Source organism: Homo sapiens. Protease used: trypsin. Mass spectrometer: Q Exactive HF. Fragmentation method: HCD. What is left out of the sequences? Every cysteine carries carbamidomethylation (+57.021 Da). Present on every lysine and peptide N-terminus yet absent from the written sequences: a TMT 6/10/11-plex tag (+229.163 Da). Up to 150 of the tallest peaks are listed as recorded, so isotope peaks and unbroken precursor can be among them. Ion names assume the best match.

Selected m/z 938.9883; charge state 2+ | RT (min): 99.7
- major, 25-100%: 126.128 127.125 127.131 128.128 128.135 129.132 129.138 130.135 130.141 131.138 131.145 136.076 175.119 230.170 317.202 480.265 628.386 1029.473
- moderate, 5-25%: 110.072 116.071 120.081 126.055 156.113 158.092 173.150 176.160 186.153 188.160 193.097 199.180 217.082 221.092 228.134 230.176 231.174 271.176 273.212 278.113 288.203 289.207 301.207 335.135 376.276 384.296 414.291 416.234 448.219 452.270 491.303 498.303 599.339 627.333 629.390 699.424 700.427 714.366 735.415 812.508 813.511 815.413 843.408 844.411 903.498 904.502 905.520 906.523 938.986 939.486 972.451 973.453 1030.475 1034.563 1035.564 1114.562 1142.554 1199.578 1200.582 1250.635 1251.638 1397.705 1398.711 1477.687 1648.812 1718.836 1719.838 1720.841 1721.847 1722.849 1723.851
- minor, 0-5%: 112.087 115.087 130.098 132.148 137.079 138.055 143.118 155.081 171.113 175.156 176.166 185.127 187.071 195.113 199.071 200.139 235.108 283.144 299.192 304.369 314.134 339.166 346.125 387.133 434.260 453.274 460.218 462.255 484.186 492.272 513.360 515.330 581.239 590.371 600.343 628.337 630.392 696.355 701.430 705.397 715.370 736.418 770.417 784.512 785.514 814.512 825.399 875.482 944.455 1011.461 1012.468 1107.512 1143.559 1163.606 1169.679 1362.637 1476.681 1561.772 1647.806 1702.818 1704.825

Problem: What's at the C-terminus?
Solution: R, arginine.

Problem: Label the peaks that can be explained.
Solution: [(175.119, "y1 +R"), (288.203, "y2 +I"), (515.330, "y4 +NI"), (735.415, "y6 +GY"), (905.520, "y8 +GI"), (1034.563, "y9 +E"), (1163.606, "y10 +E"), (1250.635, "y11 +S"), (1397.705, "y12 +F"), (317.202, "b1 +S"), (480.265, "b2 +Y"), (627.333, "b3 +F"), (714.366, "b4 +S"), (843.408, "b5 +E"), (972.451, "b6 +E"), (1029.473, "b7 +G"), (1142.554, "b8 +I"), (1199.578, "b9 +G"), (1362.637, "b10 +Y"), (1476.681, "b11 +N"), (158.092, "y1-NH3"), (271.176, "y2-NH3"), (498.303, "y4-NH3"), (462.255, "b2-H2O"), (696.355, "b4-H2O"), (825.399, "b5-H2O"), (1011.461, "b7-H2O"), (289.207, "a1"), (452.270, "a2"), (599.339, "a3"), (815.413, "a5"), (944.455, "a6"), (1114.562, "a8"), (938.986, "parent 2+"), (143.118, "internal GI-CO"), (171.113, "internal GI"), (187.071, "internal EG"), (193.097, "internal GY-CO"), (199.071, "internal SE-H2O"), (200.139, "internal NI-CO"), (217.082, "internal SE"), (221.092, "internal GY"), (228.134, "internal NI"), (235.108, "internal FS"), (278.113, "internal YN"), (335.135, "internal GYN"), (346.125, "internal SEE"), (448.219, "internal IGYN"), (112.087, "imm(R-NH3)"), (120.081, "imm(F)"), (136.076, "imm(Y)"), (230.170, "cleaved tag"), (126.128, "reporter"), (127.125, "reporter"), (127.131, "reporter"), (128.128, "reporter"), (128.135, "reporter"), (129.132, "reporter"), (129.138, "reporter"), (130.135, "reporter"), (130.141, "reporter"), (131.138, "reporter"), (131.145, "reporter"), (132.148, "reporter 13C"), (137.079, "imm(Y) 13C"), (231.174, "cleaved tag 13C"), (453.274, "a2 13C"), (600.343, "a3 13C"), (628.337, "b3 13C"), (715.370, "b4 13C"), (736.418, "y6 13C"), (844.411, "b5 13C"), (906.523, "y8 13C"), (939.486, "parent 2+ 13C"), (973.453, "b6 13C"), (1012.468, "b7-H2O 13C"), (1030.475, "b7 13C"), (1035.564, "y9 13C"), (1143.559, "b8 13C"), (1200.582, "b9 13C"), (1251.638, "y11 13C"), (1398.711, "y12 13C"), (1477.687, "b11 13C")]

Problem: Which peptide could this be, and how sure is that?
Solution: SYFSEEGIGYNIIR - secure, 99%
Likely co-fragmented peptide: AIVDALPPPCESACTVPTDVDK (3+), giving y1 376.276, b2 414.291, y2 491.303, b3 513.360, y3 590.371, b4 628.386, b5 699.424, y4 705.397, b6 812.508, y6 903.498